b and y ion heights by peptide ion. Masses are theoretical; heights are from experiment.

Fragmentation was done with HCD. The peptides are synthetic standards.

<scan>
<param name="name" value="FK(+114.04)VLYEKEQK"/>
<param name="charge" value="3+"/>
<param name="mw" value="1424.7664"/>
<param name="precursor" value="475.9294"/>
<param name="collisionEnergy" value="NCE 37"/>
<masses>824.415 661.352 532.309 937.499 489.282 404.214 147.113 275.171 390.214 602.366 469.253 412.711 1036.567 518.787 639.856 765.429 266.658</masses>
<heights>100 62 61 57 46 44 36 32 29 25 21 20 20 10 5 5 4</heights>
<annotation>"y6+" "y5+" "y4+" "y7+" "b3+" "y3+" "y1+" "y2+" "b2+" "b4+" "y7++" "y6++" "y8+" "y8++" "y9++" "b5+" "y4++"</annotation>
</scan>

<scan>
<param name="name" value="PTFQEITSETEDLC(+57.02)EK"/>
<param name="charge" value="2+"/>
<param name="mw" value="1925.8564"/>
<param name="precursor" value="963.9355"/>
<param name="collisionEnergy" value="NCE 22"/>
<masses>1211.510 716.361 1110.462 603.277 817.409 894.387 1324.594 436.186 1023.430 864.885 474.235 664.297 549.270 1453.636 1033.484 793.340 147.113 904.441 1263.574 276.155 346.176 199.108 1134.531 1378.601 1491.685 1581.695 1728.763 791.351</masses>
<heights>100 78 60 53 42 40 40 31 26 24 22 21 20 18 17 14 12 12 11 10 9 8 8 8 8 8 3 2</heights>
<annotation>"y10+" "b6+" "y9+" "b5+" "b7+" "y7+" "y11+" "y3+" "y8+" "y14++" "b4+" "y5+" "y4+" "y12+" "b9+" "y6+" "y1+" "b8+" "b11+" "y2+" "b3+" "b2+" "b10+" "b12+" "b13+" "y13+" "y14+" "y13++"</annotation>
</scan>

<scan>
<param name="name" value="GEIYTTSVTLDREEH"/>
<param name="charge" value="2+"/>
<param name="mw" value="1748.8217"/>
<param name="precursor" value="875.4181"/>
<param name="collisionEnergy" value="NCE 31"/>
<masses>156.077 899.422 300.155 1186.570 1085.522 1287.618 1450.681 187.071 998.490 570.263 725.844 644.312 1594.760 798.374 782.386 593.789 685.290 564.266 285.119</masses>
<heights>100 53 44 42 41 41 26 23 22 19 19 14 14 13 10 9 9 7 6</heights>
<annotation>"y1+" "y7+" "b3+" "y10+" "y9+" "y11+" "y12+" "b2+" "y8+" "y4+" "y12++" "y11++" "b14+" "y6+" "y13++" "y10++" "y5+" "b5+" "y2+"</annotation>
</scan>

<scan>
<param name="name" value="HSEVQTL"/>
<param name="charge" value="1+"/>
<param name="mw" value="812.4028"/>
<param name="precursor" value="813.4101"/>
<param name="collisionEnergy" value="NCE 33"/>
<masses>453.209 354.141 225.098 581.268 682.315</masses>
<heights>100 91 89 80 24</heights>
<annotation>"b4+" "b3+" "b2+" "b5+" "b6+"</annotation>
</scan>

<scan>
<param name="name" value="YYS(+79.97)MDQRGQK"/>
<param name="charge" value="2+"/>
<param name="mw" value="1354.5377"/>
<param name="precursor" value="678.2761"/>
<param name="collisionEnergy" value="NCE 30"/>
<masses>616.353 731.379 862.420 327.134 147.113 1029.418 494.132 515.213 431.714 332.193 308.680 488.294 275.171 596.744 366.193</masses>
<heights>100 73 63 49 36 34 24 24 16 14 13 12 9 9 6</heights>
<annotation>"y5+" "y6+" "y7+" "b2+" "y1+" "y8+" "b3+" "y8++" "y7++" "y3+" "y5++" "y4+" "y2+" "y9++" "y6++"</annotation>
</scan>

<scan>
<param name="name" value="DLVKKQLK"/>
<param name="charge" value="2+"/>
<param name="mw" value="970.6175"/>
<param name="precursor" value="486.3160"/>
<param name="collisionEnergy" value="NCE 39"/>
<masses>147.113 229.118 644.445 516.350 743.514 372.261 260.197 388.255 712.435 322.726</masses>
<heights>100 66 44 42 28 24 22 22 10 8</heights>
<annotation>"y1+" "b2+" "y5+" "y4+" "y6+" "y6++" "y2+" "y3+" "b6+" "y5++"</annotation>
</scan>